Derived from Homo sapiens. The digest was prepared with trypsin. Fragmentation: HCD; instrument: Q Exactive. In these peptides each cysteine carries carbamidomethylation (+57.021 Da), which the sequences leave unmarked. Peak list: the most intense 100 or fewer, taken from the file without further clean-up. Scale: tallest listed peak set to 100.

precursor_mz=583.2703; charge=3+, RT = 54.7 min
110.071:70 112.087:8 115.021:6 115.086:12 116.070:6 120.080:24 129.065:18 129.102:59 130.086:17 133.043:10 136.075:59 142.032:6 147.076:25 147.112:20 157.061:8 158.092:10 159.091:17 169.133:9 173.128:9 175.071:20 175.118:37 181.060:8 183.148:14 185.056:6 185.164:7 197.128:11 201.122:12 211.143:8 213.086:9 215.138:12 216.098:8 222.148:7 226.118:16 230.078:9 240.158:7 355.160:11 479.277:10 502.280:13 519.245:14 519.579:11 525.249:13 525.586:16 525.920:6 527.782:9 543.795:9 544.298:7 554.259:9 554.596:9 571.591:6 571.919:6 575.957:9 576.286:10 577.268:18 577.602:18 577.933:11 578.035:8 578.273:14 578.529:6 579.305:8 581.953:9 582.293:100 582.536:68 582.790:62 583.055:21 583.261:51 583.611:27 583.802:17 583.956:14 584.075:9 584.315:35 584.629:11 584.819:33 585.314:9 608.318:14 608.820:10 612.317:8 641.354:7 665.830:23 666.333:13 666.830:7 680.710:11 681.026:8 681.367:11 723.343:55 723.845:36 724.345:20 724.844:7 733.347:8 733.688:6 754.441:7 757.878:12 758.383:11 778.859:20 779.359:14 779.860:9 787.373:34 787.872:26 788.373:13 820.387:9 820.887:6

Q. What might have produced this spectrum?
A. SSQDDEEWLRPVMR [99%]

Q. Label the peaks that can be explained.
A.
112.087: immonium R-NH3
147.076: a2
157.061: b2-H2O
158.092: y1-NH3
159.091: immonium W
175.071: b2
175.118: y1
479.277: y7++
502.280: y4
525.249: y12+++
525.586: y12+++ isotope
525.920: y12+++ 2nd isotope
543.795: y8++
544.298: y8++ isotope
554.259: y13+++
554.596: y13+++ isotope
577.268: precursor-H2O+++
577.602: precursor-H2O+++ isotope
577.933: precursor-H2O+++ 2nd isotope
585.314: EWLR internal
608.318: y9++
608.820: y9++ isotope
641.354: y5-NH3
665.830: y10++
666.333: y10++ isotope
666.830: y10++ 2nd isotope
723.343: y11++
723.845: y11++ isotope
724.345: y11++ 2nd isotope
724.844: y11++ 3rd isotope
754.441: y6-NH3
778.859: y12-NH3++
779.359: y12-NH3++ isotope
779.860: y12-NH3++ 2nd isotope
787.373: y12++
787.872: y12++ isotope
788.373: y12++ 2nd isotope